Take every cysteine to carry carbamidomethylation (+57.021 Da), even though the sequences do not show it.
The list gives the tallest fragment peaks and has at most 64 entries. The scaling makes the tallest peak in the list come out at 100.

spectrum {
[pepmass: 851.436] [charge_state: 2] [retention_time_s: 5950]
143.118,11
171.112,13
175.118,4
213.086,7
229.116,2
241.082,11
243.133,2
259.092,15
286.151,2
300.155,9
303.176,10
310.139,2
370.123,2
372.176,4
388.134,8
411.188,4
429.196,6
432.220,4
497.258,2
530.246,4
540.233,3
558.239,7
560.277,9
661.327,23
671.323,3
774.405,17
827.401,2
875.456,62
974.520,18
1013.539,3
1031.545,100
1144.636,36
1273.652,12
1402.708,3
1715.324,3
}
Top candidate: GLEEELGVTLTQEQR
Confidence: very strong
Modifications: none | Monoisotopic mass: 1700.8581 Da | Matched intensity: 93% | Taxon: Chlamydomonas reinhardtii | Observed mass: 1700.857 Da
Explained peaks:
143.118 → a2
171.112 → b2
175.118 → y1
241.082 → internal-EE-H2O
243.133 → internal-LE
259.092 → internal-EE
286.151 → y2-NH3
300.155 → b3
303.176 → y2
370.123 → internal-EEE-H2O
372.176 → internal-LEE
388.134 → internal-EEE
411.188 → b4-H2O
429.196 → b4
432.220 → y3
530.246 → a5
540.233 → b5-H2O
558.239 → b5
560.277 → y4
661.327 → y5
671.323 → b6
774.405 → y6
875.456 → y7
974.520 → y8
1013.539 → y9-H2O
1031.545 → y9
1144.636 → y10
1402.708 → y12

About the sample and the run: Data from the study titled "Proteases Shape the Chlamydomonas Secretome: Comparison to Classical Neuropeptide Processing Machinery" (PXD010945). The biological source of the sample is Chlamydomonas reinhardtii. Experimental condition: material: soluble secretome of mating gametes; extract: SDS-PAGE gel slice, tryptic digest. Peptides were generated by digestion with trypsin. The data come from Orbitrap Fusion.